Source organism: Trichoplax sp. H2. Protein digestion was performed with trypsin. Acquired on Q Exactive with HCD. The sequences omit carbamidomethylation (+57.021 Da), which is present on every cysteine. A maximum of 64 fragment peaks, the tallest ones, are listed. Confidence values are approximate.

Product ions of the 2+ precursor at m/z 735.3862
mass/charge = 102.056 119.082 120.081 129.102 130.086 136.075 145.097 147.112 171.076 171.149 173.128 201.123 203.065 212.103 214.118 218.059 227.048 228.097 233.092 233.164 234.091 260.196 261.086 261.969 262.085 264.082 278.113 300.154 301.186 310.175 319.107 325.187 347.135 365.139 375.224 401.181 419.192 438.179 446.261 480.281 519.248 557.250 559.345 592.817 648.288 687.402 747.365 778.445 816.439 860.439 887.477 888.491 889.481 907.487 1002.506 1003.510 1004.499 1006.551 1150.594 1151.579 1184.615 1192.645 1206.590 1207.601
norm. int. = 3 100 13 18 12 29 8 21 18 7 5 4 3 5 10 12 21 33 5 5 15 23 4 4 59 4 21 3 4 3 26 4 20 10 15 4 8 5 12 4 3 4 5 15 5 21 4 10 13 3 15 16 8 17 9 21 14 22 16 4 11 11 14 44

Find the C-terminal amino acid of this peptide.
K = lysine.

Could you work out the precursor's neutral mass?
First m/z − 1.00728, then × 2: 1468.758 Da.

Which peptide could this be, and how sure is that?
YNSVVEGLQGLYK (0.99)

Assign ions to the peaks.
immonium E 102.056 | y1-H2O 129.102 | y1-NH3 130.086 | immonium Y 136.075 | y1 147.112 | b2-NH3 261.086 | b2 278.113 | internal-EGL 300.154 | y2 310.175 | b3-H2O 347.135 | y4 480.281 | y7 778.445 | y8-H2O 889.481 | y8 907.487 | y9 1006.551 | y11 1192.645
Likely also present: TCGFDAEGALADLK (2+), giving y2 260.196 | b2 262.085 | b3 319.107 | y3 375.224 | y4 446.261 | y5 559.345 | y7 687.402 | y8 816.439 | y9 887.477 | y10 1002.506 | y12 1206.590